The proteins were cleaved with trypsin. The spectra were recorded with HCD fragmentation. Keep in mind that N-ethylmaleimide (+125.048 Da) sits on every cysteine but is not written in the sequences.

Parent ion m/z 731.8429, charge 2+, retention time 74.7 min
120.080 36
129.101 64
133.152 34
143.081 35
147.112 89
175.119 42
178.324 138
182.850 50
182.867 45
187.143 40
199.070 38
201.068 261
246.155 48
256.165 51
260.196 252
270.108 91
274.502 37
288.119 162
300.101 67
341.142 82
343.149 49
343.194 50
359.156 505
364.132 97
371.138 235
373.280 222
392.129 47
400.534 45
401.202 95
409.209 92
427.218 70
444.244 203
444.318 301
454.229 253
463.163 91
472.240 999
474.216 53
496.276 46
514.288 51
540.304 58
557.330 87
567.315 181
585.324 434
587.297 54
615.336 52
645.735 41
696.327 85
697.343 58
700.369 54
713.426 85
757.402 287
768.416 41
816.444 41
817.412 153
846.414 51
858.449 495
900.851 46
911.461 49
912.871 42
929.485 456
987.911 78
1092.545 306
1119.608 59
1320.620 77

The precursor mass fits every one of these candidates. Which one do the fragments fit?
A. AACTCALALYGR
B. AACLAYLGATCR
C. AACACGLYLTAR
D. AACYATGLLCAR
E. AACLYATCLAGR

Answer: D (AACYATGLLCAR). b and y ions matched to peaks: 6 for A, 6 for B, 7 for C, 13 for D and 6 for E.

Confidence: secure, 99%
Labelled peaks: y1 at 175.119, y2 at 246.155, y3 at 474.216, y4 at 587.297, y5 at 700.369, y6 at 757.402, y7 at 858.449, y8 at 929.485, y9 at 1092.545, y10 at 1320.620, y11++ at 696.327, b2 at 143.081, b3 at 371.138, y8-H2O at 911.461, a3 at 343.149, internal-ACY at 463.163